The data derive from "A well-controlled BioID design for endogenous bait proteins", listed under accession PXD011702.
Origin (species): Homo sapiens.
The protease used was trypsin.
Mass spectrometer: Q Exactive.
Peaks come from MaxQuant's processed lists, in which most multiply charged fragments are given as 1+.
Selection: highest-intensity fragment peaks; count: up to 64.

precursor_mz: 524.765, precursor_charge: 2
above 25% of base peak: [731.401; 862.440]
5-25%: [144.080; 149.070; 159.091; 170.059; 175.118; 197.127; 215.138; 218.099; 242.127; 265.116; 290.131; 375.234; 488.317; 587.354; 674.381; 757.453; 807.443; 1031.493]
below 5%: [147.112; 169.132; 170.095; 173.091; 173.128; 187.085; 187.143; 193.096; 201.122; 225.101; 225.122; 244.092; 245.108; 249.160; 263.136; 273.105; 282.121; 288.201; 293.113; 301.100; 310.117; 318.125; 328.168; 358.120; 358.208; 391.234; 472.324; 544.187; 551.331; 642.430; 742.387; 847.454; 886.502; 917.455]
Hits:
- WMGGEISLR: 0.99
Formula: C46H73N13O13S
Explained intensity: 57%
Bond coverage: 7 of 8
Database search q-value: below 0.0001
Species: Escherichia coli
Observed mass: 1047.515 Da
Specificity: one end was not made by the enzyme
Ions assigned:
159.091: imm. W
173.128: internal-IS-CO
175.118: y1
201.122: internal-IS
244.092: internal-GGE
288.201: y2
290.131: a2
318.125: b2
358.208: y3-NH3
375.234: y3
488.317: y4
674.381: y6
731.401: y7
862.440: y8